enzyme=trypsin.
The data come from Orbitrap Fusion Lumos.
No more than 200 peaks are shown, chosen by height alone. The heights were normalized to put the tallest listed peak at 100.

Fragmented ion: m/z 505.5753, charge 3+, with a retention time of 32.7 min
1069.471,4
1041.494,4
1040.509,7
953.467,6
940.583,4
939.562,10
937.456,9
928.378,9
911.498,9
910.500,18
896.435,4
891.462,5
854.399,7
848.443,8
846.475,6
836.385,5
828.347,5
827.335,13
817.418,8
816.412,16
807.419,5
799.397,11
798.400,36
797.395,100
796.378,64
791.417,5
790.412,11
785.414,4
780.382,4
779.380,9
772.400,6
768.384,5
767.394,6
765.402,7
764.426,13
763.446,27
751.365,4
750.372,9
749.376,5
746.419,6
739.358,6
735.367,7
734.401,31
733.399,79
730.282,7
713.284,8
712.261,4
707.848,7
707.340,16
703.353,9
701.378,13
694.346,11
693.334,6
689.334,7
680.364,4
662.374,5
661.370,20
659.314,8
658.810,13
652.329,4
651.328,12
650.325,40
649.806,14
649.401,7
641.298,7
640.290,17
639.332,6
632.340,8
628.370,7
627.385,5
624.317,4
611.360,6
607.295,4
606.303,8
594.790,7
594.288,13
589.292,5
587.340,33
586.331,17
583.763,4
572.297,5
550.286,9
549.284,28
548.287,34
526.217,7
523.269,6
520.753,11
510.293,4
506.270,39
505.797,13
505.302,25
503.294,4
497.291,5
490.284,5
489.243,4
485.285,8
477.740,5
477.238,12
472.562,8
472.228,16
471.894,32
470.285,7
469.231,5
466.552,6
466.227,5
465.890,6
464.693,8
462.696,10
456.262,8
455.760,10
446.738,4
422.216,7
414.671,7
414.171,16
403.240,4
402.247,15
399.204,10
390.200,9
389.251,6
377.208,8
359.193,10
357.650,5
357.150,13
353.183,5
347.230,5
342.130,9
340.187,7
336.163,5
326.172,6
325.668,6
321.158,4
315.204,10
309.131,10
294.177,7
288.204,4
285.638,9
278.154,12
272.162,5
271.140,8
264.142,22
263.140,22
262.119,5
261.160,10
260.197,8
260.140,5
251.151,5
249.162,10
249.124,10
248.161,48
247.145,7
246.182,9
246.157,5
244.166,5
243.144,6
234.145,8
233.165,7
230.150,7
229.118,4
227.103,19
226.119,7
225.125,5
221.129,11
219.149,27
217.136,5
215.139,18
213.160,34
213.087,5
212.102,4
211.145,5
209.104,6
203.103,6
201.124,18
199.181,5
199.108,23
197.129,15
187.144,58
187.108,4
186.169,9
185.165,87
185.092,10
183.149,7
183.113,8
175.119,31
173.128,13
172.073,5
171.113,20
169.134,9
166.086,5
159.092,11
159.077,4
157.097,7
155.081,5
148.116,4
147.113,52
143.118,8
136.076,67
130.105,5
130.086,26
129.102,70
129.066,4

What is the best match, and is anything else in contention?
TPEFSHDNPLETK
ID confidence: confident

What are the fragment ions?
129.102 y1-H2O+, 130.086 y1-NH3+, 130.105 y1-H2O+ M+1, 147.113 y1+, 148.116 y1+ M+1, 171.113 a2+, 199.108 b2+, 230.150 y2-H2O+, 248.161 y2+, 249.162 y2+ M+1, 294.177 y5++, 340.187 int(PLE), 359.193 y3-H2O+, 377.208 y3+, 464.693 b8++, 471.894 y12+++, 472.228 y12+++ M+1, 472.562 y12+++ M+2, 477.238 y8++, 477.740 y8++ M+1, 490.284 y4+, 520.753 y9++, 587.340 y5+, 594.288 y10++, 594.790 y10++ M+1, 649.806 y11-H2O++, 658.810 y11++, 659.314 y11++ M+1, 701.378 y6+, 707.340 y12++, 707.848 y12++ M+1, 816.412 y7+, 817.418 y7+ M+1, 928.378 b8+, 953.467 y8+, 1040.509 y9+